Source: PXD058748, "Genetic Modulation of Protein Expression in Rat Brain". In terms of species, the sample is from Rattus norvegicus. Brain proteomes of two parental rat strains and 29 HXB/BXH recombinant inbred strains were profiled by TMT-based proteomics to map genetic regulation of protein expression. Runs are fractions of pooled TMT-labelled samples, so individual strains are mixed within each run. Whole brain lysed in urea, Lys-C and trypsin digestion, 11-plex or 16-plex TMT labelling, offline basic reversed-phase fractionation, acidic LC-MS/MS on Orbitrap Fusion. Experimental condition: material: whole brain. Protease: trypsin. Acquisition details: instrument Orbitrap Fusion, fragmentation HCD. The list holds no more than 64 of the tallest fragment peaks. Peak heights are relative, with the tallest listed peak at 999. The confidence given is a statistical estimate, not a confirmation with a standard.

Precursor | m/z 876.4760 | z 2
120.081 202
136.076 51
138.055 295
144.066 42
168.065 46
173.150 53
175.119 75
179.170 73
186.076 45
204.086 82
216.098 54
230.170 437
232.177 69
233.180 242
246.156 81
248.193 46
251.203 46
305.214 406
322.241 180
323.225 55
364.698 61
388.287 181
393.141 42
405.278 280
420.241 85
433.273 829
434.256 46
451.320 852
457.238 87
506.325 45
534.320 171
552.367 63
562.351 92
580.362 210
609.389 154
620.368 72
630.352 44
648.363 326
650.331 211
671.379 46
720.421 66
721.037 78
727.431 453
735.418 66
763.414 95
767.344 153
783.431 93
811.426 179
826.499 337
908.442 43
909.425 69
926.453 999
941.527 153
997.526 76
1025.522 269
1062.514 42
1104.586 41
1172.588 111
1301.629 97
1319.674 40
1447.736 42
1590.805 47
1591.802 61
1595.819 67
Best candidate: [TMTpro]-QTNYDVFEK[TMTpro] - very strong
PTMs: a TMTpro tag on the N-terminus and a TMTpro tag on K9 | Theoretical neutral mass: 1750.9387 Da | Error: -0.7 ppm | Explained intensity: 65% | Bond coverage: 8 of 8 | Taxon: Rattus norvegicus | Neutral mass: 1750.937 Da
Labelled peaks:
m/z 451.320: y1
m/z 580.362: y2
m/z 727.431: y3
m/z 826.499: y4
m/z 941.527: y5
m/z 1104.586: y6
m/z 1319.674: y8
m/z 433.273: b1
m/z 534.320: b2
m/z 648.363: b3
m/z 811.426: b4
m/z 926.453: b5
m/z 1025.522: b6
m/z 1172.588: b7
m/z 1301.629: b8
m/z 562.351: y2-18
m/z 630.352: b3-18
m/z 908.442: b5-18
m/z 909.425: b5-17
m/z 405.278: a1
m/z 506.325: a2
m/z 620.368: a3
m/z 783.431: a4
m/z 997.526: a6
m/z 216.098: internal TN
m/z 393.141: internal NYD
m/z 120.081: immonium F
m/z 136.076: immonium Y
m/z 305.214: intact tag